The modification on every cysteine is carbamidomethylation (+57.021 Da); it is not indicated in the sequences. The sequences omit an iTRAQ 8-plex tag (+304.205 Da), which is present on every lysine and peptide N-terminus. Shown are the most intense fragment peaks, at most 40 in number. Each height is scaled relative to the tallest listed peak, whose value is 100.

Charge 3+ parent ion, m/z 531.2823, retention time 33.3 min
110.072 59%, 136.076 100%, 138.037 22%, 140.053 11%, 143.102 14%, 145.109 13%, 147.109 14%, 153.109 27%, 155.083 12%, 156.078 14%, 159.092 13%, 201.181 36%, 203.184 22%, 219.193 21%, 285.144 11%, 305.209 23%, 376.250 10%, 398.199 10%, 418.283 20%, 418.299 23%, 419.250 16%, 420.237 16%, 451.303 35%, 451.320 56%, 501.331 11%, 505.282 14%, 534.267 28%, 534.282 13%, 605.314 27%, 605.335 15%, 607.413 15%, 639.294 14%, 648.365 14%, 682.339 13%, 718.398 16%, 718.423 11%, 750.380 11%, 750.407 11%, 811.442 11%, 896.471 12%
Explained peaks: immonium Y at 136.076; immonium H at 110.072; b1 at 418.299; y1 at 156.078; y5 at 682.339; b2-H2O at 501.331; b4 at 811.442; y3 at 398.199
Call: LTEYVFHLEH
Certainty: 95%
Chemical formula: C68[13C]7H110N17[15N]O20
Monoisotopic mass: 1590.8349 Da

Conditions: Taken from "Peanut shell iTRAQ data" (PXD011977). The sample derives from Arachis hypogaea. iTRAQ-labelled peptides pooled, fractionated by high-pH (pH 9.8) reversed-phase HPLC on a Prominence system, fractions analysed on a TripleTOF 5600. Recorded for this sample: run type: fraction series; material: shell; extract: high-pH reversed-phase peptide fraction; itraq channels: mixed treatment conditions. Protease: trypsin. Tandem mass spectra were obtained on TripleTOF 5600.